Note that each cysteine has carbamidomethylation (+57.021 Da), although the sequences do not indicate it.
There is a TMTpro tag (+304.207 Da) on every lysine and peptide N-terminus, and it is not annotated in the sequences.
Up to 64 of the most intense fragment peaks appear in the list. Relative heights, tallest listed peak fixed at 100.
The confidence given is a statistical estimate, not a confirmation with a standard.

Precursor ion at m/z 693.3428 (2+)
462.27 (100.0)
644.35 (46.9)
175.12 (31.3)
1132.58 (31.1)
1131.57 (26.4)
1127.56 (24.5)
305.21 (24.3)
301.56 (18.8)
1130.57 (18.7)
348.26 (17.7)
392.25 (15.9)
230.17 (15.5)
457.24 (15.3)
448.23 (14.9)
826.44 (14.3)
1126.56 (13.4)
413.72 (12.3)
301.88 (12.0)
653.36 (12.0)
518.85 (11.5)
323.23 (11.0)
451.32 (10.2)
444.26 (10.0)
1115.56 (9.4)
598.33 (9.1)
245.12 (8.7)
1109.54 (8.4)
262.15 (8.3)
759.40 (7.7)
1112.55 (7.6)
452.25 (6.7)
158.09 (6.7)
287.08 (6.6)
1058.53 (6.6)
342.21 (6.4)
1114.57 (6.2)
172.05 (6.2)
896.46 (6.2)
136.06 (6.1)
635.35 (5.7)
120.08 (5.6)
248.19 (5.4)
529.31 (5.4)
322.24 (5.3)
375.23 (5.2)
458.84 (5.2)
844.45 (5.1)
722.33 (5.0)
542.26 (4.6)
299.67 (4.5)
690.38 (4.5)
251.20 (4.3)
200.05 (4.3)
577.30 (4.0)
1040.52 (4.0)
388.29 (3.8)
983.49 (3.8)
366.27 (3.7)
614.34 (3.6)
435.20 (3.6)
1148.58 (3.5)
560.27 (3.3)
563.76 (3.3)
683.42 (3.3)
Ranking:
#1 SHS(ph)LDSLSR | very high, 99%
Mods: phosphorylation on S3
Calculated mass: 1384.6672 Da
Mass error: +2.7 ppm
Explained intensity: 46%
Protein: Coiled-coil domain-containing protein 177 (Ccdc177, Q3UHB8)
Species: Mus musculus
Residues the ladder does not order: none
Peak identities: 175.12 = y1 | 262.15 = y2 | 375.23 = y3 | 462.27 = y4 | 577.30 = y5 | 690.38 = y6 | 392.25 = b1 | 529.31 = b2 | 158.09 = y1-17 | 245.12 = y2-17 | 444.26 = y4-18 | 560.27 = y5-17 | 759.40 = y7-98 | 896.46 = y8-98 | 598.33 = b3-98 | 826.44 = b5-98 | 413.72 = b5-98^2+ | 457.24 = b6-98^2+ | 644.35 = prec-98^2+ | 305.21 = cleaved tag

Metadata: The sample was prepared from Mus musculus. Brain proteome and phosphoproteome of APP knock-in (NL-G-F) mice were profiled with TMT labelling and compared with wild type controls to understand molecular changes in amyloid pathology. Digestion was done with trypsin. MS/MS on Q Exactive HF, fragmentation by HCD.